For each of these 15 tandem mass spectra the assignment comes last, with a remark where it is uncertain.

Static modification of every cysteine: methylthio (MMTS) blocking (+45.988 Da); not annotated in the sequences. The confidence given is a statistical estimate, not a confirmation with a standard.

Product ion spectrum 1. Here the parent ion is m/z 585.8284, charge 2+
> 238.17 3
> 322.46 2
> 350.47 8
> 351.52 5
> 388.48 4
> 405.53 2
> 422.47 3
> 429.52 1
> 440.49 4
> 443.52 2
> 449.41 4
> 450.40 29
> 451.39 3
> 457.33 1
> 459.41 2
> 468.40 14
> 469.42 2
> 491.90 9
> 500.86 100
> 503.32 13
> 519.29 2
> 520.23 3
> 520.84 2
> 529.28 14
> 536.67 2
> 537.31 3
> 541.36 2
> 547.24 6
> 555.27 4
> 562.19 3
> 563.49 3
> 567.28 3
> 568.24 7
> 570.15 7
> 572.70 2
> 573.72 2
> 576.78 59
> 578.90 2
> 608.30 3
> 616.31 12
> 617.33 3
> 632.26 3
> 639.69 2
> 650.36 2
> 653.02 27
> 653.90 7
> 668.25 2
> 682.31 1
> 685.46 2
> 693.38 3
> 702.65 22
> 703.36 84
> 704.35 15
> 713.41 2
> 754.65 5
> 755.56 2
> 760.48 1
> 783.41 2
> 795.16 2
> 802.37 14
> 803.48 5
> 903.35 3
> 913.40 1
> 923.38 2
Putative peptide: LGPTVSIDNVR
How sure: confident
Other candidates: none
Mass error: +1.5 ppm | Protein: Class II aldolase/adducin N-terminal domain-containing protein (BEMITA_LOCUS12856, A0A9P0F8T5) | Taxon: Bemisia tabaci
Identified fragments:
b5-H2O	450.40
b5-H2O M+1	451.39
b5	468.40
b5 M+1	469.42
y9-H2O²⁺	491.90
y9²⁺	500.86
y4	503.32
y10²⁺	529.28
b6-H2O	537.31
b6	555.27
precursor-H2O²⁺	576.78
y5	616.31
y5 M+1	617.33
b7	668.25
y6	703.36
y6 M+1	704.35
b8	783.41
y7	802.37
y7 M+1	803.48
y8	903.35

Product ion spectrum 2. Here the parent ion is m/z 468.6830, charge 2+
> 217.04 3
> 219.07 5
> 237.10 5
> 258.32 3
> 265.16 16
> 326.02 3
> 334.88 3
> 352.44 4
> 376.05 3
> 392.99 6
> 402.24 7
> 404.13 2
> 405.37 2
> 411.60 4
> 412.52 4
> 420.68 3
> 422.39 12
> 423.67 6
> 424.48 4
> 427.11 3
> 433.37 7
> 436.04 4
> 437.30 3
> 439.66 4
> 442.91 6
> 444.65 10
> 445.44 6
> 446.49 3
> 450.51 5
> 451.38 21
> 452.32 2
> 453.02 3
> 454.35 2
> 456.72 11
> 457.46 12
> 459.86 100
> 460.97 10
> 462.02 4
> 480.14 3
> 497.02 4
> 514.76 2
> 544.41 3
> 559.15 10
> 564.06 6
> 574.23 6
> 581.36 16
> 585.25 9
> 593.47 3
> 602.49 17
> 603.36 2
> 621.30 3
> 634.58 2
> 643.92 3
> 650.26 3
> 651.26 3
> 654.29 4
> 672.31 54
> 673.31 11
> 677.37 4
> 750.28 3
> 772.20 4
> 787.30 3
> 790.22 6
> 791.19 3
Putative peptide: CDSYFQK
How sure: confident
Other candidates: none
Mass error: -0.3 ppm | Protein: ATP synthase subunit d, mitochondrial (BEMITA_LOCUS1298, A0A9N9ZY25) | Taxon: Bemisia tabaci
Identified fragments:
a2	237.10
b2	265.16
y3	422.39
precursor-H2O²⁺	459.86
y4	585.25
y5-H2O	654.29
y5	672.31
y5 M+1	673.31
b6-H2O	772.20
y6	787.30
b6	790.22
b6 M+1	791.19

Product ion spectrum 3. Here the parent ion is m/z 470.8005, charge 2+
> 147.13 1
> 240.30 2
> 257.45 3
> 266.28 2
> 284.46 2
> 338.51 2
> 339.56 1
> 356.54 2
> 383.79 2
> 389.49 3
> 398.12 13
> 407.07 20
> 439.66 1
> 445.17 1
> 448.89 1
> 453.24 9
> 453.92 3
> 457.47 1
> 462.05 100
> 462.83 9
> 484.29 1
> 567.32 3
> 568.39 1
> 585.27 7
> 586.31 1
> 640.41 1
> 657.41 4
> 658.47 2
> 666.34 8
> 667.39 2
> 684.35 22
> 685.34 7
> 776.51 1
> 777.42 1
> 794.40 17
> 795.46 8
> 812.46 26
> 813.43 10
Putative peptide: KKVTTVHK
How sure: confident
Other candidates: none
Mass error: -0.1 ppm | Protein: Isopropylmalate dehydrogenase-like domain-containing protein (BEMITA_LOCUS13554, A0A9P0F7K2) | Taxon: Bemisia tabaci
Identified fragments:
y2-H2O	266.28
y7²⁺	407.07
precursor-H2O²⁺	462.05
y5-H2O	567.32
y5-H2O M+1	568.39
y5	585.27
y5 M+1	586.31
b6	657.41
b6 M+1	658.47
y6-H2O	666.34
y6	684.35
y6 M+1	685.34
b7	794.40
y7	812.46
y7 M+1	813.43

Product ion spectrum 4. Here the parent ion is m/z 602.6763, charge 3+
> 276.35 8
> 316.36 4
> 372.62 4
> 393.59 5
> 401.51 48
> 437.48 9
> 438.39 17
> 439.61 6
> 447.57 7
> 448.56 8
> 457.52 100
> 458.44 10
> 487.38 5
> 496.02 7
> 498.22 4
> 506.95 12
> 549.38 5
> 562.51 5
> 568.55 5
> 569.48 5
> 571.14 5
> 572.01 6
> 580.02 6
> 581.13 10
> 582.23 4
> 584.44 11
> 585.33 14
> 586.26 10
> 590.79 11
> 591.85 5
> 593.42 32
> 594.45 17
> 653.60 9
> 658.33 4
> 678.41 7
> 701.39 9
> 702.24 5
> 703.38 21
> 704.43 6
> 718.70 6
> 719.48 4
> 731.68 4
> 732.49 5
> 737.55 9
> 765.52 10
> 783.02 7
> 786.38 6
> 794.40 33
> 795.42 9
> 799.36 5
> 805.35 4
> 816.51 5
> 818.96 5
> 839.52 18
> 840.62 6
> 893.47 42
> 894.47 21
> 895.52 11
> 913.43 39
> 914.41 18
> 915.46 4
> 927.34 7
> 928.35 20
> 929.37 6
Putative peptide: KLQMPPVVPISEDKPK
How sure: confident
Other candidates: none
Mass error: -2.8 ppm | Protein: 28S ribosomal protein S22, mitochondrial (BEMITA_LOCUS3825, A0A9P0A5I6) | Taxon: Bemisia tabaci
Identified fragments:
b8-H2O²⁺	438.39
y8²⁺	457.52
y9²⁺	506.95
y12²⁺	653.60
y6	703.38
y6 M+1	704.43
y14²⁺	783.02
b7	794.40
b7 M+1	795.42
y7	816.51
y15²⁺	839.52
b8	893.47
b8 M+1	894.47
y8	913.43
y8 M+1	914.41

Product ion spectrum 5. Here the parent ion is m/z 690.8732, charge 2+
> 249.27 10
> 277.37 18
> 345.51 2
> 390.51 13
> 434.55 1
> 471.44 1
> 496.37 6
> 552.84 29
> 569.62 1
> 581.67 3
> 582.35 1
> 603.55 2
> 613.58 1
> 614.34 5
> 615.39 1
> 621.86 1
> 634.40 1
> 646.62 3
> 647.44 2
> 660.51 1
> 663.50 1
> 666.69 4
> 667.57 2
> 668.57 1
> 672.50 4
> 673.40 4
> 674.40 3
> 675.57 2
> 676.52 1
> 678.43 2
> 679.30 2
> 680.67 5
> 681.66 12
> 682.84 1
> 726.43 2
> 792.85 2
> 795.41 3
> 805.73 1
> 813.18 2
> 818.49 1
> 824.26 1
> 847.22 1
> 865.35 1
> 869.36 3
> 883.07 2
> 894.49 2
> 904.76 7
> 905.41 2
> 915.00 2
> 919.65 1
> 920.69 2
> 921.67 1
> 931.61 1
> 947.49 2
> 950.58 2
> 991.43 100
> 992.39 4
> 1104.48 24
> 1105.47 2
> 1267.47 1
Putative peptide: IYLPVDFVTADK
How sure: confident
Other candidates: none
Mass error: -1.3 ppm | Protein: Phosphoglycerate kinase (BEMITA_LOCUS3246, A0A7S5HFZ0) | Taxon: Bemisia tabaci
Identified fragments:
a2	249.27
b2	277.37
b3	390.51
y9²⁺	496.37
y10²⁺	552.84
precursor-H2O²⁺	681.66
y7	795.41
b8	947.49
y9	991.43
y9 M+1	992.39
y10	1104.48
y10 M+1	1105.47

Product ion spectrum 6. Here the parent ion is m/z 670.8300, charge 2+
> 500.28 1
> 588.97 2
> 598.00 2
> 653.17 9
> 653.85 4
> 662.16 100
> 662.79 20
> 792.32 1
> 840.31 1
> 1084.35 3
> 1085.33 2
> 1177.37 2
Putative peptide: QKYEAMAEKDK
How sure: fairly confident
Other candidates: none
Mass error: +0.9 ppm | Protein: HMG box domain-containing protein (BEMITA_LOCUS14075, A0A9P0ALQ2) | Taxon: Bemisia tabaci
Identified fragments:
precursor-H2O²⁺	662.16
precursor-NH3²⁺	662.79
y9	1084.35
y9 M+1	1085.33

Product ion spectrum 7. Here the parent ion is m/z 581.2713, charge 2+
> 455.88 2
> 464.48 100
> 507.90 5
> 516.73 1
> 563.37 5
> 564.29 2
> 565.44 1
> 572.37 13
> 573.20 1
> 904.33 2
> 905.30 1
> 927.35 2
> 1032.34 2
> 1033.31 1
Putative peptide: FSPGGNQGQNR
How sure: tentative
Other candidates: none
Identified fragments:
y9²⁺	464.48
y10²⁺	507.90
precursor-H2O²⁺	572.37
y9	927.35

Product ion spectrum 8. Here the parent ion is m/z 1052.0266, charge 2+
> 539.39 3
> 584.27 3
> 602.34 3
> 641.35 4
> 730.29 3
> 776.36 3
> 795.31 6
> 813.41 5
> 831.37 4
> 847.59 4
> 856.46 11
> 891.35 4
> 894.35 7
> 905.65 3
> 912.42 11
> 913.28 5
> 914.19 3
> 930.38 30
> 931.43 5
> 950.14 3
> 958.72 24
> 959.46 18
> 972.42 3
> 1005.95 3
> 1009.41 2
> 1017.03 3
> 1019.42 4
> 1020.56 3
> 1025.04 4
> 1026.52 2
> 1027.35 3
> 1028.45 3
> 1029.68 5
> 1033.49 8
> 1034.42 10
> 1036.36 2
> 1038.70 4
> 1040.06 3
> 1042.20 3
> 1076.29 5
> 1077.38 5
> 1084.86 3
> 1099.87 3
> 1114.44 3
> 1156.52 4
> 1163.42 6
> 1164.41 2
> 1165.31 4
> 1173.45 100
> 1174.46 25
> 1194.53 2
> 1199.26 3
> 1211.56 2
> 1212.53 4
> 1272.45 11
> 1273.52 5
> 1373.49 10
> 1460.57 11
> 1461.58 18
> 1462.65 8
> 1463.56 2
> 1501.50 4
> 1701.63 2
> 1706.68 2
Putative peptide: EFDPLQTVPNADSSTVLNR
How sure: confident
Other candidates: none
Mass error: +5.1 ppm | Protein: PB1 domain-containing protein (BEMITA_LOCUS8781, A0A9P0AA92) | Taxon: Bemisia tabaci
Identified fragments:
y5	602.34
b6	730.29
y7	776.36
b7	831.37
y16²⁺	856.46
y8	891.35
b8-H2O	912.42
b8	930.38
b8 M+1	931.43
b9-H2O	1009.41
b9	1027.35
y10	1076.29
y11	1173.45
y11 M+1	1174.46
b11-H2O	1194.53
b11	1212.53
y12	1272.45
y12 M+1	1273.52
y13	1373.49
b16	1701.63

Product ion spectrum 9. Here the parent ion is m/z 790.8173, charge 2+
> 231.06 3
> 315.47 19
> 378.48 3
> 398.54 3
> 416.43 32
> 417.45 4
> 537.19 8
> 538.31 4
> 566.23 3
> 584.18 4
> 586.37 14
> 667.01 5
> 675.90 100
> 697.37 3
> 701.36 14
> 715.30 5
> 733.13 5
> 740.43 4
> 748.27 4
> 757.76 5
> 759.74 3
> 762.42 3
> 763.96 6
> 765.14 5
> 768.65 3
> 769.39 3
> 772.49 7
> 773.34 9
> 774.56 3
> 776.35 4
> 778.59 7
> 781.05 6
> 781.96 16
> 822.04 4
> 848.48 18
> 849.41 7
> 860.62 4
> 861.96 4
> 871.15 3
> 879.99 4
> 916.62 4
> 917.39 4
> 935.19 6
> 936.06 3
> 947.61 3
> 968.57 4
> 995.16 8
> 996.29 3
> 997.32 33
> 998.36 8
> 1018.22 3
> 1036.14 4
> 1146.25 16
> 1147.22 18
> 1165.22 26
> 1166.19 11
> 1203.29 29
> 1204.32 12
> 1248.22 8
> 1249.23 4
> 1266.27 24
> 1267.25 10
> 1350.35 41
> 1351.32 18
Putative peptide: TEFGCCFDGITPAK
How sure: confident
Other candidates: none
Mass error: +1.3 ppm | Protein: Papilin (BEMITA_LOCUS2594, A0A9P0A3D7) | Taxon: Bemisia tabaci
Identified fragments:
b2	231.06
y4	416.43
y4 M+1	417.45
b5-H2O	566.23
b5	584.18
y6	586.37
y12²⁺	675.90
y7	701.36
b6	733.13
precursor-H2O²⁺	781.96
y8	848.48
y8 M+1	849.41
b7	879.99
b8	995.16
b8 M+1	996.29
y9	997.32
y9 M+1	998.36
y10	1146.25
b10-H2O	1147.22
b10	1165.22
b10 M+1	1166.19
y11	1203.29
y11 M+1	1204.32
b11-H2O	1248.22
b11-H2O M+1	1249.23
b11	1266.27
b11 M+1	1267.25
y12	1350.35
y12 M+1	1351.32

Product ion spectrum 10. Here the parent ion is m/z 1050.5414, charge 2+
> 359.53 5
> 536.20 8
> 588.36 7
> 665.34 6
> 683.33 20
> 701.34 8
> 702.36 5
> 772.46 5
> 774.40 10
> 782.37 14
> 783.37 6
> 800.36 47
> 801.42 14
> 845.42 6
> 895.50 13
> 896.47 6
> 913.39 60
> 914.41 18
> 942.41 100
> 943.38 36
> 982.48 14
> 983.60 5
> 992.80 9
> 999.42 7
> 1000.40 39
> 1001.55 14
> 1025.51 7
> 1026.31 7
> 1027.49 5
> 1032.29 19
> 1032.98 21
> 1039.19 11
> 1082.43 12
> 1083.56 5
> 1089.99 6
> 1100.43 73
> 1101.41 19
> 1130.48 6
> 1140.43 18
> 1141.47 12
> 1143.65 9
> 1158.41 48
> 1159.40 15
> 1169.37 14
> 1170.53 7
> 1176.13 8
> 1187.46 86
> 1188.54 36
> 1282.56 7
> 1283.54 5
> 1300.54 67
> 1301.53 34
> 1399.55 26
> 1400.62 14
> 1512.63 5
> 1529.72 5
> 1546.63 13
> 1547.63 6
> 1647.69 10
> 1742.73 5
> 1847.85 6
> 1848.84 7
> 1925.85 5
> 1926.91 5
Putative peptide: DHSLTFVISGTPASVNDAIR
How sure: confident
Other candidates: none
Mass error: +1.7 ppm | Protein: K Homology domain-containing protein (BEMITA_LOCUS978, A0A9P0EW62) | Taxon: Bemisia tabaci
Identified fragments:
b5-H2O	536.20
y5	588.36
b6-H2O	683.33
b6	701.34
y7	774.40
b7-H2O	782.37
b7-H2O M+1	783.37
b7	800.36
b7 M+1	801.42
y8	845.42
b8	913.39
b8 M+1	914.41
y9	942.41
y9 M+1	943.38
b9-H2O	982.48
b9-H2O M+1	983.60
y19²⁺	992.80
b9	1000.40
b9 M+1	1001.55
y10-H2O	1025.51
y11-H2O	1082.43
y11-H2O M+1	1083.56
y11	1100.43
y11 M+1	1101.41
a11	1130.48
b11-H2O	1140.43
b11-H2O M+1	1141.47
b11	1158.41
b11 M+1	1159.40
y12-H2O	1169.37
y12	1187.46
y12 M+1	1188.54
y13-H2O	1282.56
y13	1300.54
y13 M+1	1301.53
y14	1399.55
y14 M+1	1400.62
b15	1512.63
y15-NH3	1529.72
y15	1546.63
y15 M+1	1547.63
y16	1647.69
y17-H2O	1742.73
y18	1847.85
y18 M+1	1848.84
b19	1925.85
b19 M+1	1926.91

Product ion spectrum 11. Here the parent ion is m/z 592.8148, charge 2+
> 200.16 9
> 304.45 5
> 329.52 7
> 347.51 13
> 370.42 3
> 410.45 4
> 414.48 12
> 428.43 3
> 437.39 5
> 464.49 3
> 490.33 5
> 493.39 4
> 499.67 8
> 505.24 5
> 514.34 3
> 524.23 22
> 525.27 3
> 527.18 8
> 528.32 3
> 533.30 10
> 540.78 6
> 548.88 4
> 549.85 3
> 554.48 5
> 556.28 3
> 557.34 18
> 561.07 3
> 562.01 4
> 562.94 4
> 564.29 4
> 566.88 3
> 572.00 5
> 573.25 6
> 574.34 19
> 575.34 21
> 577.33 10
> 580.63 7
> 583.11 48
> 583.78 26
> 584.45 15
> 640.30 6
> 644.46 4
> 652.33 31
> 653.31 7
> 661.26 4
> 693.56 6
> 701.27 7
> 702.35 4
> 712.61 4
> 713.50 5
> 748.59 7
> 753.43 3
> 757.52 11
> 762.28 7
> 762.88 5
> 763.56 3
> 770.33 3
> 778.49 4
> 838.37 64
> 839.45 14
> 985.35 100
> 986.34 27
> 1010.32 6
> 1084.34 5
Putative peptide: AKFWQSYVR
How sure: confident
Other candidates: none
Mass error: +1.0 ppm | Protein: Myofilin (BEMITA_LOCUS5618, A0A9P0AAH1) | Taxon: Bemisia tabaci
Identified fragments:
b2	200.16
a4	505.24
y4	524.23
y4 M+1	525.27
b4	533.30
y8²⁺	557.34
precursor-H2O²⁺	583.78
y5	652.33
y5 M+1	653.31
b5	661.26
y6	838.37
y6 M+1	839.45
y7	985.35
y7 M+1	986.34

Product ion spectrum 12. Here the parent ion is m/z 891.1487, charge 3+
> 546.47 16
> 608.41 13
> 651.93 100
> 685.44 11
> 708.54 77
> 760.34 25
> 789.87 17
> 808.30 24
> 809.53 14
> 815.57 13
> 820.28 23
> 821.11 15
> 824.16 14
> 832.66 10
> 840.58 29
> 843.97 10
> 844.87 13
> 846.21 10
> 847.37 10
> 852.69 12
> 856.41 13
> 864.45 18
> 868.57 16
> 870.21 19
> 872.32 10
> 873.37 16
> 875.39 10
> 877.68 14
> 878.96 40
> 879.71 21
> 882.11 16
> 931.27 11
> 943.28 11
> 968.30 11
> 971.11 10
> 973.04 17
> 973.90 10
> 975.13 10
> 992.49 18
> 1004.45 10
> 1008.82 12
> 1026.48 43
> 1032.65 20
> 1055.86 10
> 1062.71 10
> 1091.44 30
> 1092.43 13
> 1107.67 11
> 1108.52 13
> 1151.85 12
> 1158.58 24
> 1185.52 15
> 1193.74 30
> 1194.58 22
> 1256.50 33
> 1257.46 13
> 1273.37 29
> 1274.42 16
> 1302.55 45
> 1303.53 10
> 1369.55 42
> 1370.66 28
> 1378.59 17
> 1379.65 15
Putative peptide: GVQPLLDGVLTYLPNPGEVTNYALK
How sure: fairly confident
Other candidates: none
Mass error: -1.0 ppm | Protein: Elongation factor G, mitochondrial (BEMITA_LOCUS8967, A0A9P0AGG0) | Taxon: Bemisia tabaci
Identified fragments:
y12²⁺	651.93
b13²⁺	685.44
y13²⁺	708.54
y14²⁺	789.87
y7	808.30
y15²⁺	840.58
b19-H2O²⁺	973.04
b10	992.49
y19²⁺ or b20²⁺	1032.65
y10	1091.44
y10 M+1	1092.43
y22²⁺	1193.74
b12	1256.50
b12 M+1	1257.46
y12	1302.55
y12 M+1	1303.53
b13	1369.55
b13 M+1	1370.66

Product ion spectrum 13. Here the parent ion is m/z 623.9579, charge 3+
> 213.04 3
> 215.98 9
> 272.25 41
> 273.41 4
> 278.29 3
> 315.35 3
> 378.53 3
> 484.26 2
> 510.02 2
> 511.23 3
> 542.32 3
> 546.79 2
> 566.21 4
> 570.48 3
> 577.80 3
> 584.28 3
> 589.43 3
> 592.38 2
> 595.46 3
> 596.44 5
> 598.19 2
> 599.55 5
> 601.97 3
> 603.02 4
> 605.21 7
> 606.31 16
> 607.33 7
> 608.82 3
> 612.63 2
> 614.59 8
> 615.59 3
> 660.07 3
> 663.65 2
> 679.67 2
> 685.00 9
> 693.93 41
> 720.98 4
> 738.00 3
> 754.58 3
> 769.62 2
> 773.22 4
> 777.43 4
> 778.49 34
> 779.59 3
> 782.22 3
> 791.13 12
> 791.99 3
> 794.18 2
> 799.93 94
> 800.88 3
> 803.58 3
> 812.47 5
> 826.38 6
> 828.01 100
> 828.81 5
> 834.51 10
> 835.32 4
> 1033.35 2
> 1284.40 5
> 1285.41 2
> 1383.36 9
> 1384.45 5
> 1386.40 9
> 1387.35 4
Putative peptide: SQVDDDIFLHSEPDPR
How sure: confident
Other candidates: none
Mass error: -1.2 ppm | Protein: PDZ domain-containing protein (BEMITA_LOCUS6647, A0A9P0A9I9) | Taxon: Bemisia tabaci
Identified fragments:
b2	215.98
y2	272.25
y4	484.26
y10²⁺	606.31
b6	660.07
b12-H2O²⁺	685.00
b12²⁺	693.93
y12²⁺	720.98
b7	773.22
y13²⁺	778.49
b14-H2O²⁺ or b14-NH3²⁺	791.13
b14²⁺	799.93
y14²⁺	828.01
b9	1033.35
b12	1386.40
b12 M+1	1387.35

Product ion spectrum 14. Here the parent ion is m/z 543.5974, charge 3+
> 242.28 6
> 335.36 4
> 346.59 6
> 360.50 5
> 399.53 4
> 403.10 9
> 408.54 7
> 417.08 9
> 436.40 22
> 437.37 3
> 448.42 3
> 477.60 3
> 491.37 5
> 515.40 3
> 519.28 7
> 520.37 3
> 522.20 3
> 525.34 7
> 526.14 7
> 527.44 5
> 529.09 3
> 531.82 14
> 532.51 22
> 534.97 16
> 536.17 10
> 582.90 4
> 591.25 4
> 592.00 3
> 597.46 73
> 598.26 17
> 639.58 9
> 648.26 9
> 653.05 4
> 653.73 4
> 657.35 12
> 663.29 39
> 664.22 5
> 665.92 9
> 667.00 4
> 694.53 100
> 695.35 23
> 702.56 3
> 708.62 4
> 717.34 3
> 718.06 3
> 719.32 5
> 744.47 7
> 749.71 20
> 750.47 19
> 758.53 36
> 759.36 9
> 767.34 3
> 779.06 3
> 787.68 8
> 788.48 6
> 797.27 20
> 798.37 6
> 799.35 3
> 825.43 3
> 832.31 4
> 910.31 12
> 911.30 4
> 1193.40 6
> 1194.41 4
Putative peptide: LQGHPWLCEAIGMK
How sure: confident
Other candidates: none
Mass error: +1.9 ppm | Protein: peptide-methionine (S)-S-oxide reductase (BEMITA_LOCUS7584, A0A9P0AB00) | Taxon: Bemisia tabaci
Identified fragments:
b2	242.28
b7²⁺	417.08
b4	436.40
b4 M+1	437.37
b8²⁺	491.37
y5	519.28
b10²⁺	591.25
y10²⁺	597.46
y6	648.26
y11²⁺	665.92
y12²⁺	694.53
b6	719.32
y13-H2O²⁺ or y13-NH3²⁺	749.71
y13²⁺	758.53
y7	797.27
y7 M+1	798.37
b7	832.31
y8	910.31
y8 M+1	911.30
y10	1193.40
y10 M+1	1194.41

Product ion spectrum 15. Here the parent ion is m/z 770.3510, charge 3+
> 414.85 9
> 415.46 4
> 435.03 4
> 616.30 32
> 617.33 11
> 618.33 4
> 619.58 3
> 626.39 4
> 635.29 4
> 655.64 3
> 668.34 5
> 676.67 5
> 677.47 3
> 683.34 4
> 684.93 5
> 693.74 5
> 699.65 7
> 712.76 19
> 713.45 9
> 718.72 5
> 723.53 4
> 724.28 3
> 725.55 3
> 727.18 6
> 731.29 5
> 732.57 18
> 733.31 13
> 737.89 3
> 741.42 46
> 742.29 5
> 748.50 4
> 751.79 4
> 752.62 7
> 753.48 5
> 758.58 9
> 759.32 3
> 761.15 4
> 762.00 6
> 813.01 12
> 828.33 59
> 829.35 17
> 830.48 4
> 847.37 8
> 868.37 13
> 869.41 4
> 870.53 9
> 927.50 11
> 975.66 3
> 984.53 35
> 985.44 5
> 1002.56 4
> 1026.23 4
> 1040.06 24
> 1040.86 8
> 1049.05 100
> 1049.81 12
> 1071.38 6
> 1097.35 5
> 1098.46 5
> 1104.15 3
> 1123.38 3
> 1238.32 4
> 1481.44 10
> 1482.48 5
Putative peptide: LVENNDTSHIDNEPDPNVMR
How sure: confident
Other candidates: none
Mass error: -3.4 ppm | Protein: Uncharacterized protein (BEMITA_LOCUS1646, A0A9P0A118) | Taxon: Bemisia tabaci
Identified fragments:
y7²⁺	414.85
y5	616.30
y5 M+1	617.33
b12²⁺	676.67
y12²⁺	718.72
y6	731.29
b13-H2O²⁺ or y19³⁺	732.57
b13²⁺	741.42
y14²⁺	813.01
y7	828.33
y7 M+1	829.35
b15²⁺	847.37
y15²⁺	870.53
y16²⁺	927.50
y17²⁺	984.53
b18²⁺	1002.56
y18-H2O²⁺	1040.06
y18²⁺	1049.05
y9	1071.38
b10	1123.38
b13	1481.44
b13 M+1	1482.48

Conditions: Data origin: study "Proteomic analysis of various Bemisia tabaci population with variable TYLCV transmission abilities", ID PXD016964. Species of origin: Bemisia tabaci. Whole-body proteomes of nine laboratory-reared whitefly populations from two cryptic species (MEAM1 and MED) differing in their ability to transmit Tomato yellow leaf curl virus were compared. The aim was to find insect and bacterial symbiont proteins associated with efficient virus transmission, with three biological and three technical replicates per population. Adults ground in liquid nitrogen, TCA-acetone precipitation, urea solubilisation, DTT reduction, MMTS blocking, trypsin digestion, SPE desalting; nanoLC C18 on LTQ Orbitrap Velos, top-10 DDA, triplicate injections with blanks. Recorded for this sample: material: whole adult insects; medium: cotton seedlings. The protease used was trypsin. Data were collected on LTQ Orbitrap Velos. Fragment masses are of low resolution, good to about 0.5 m/z.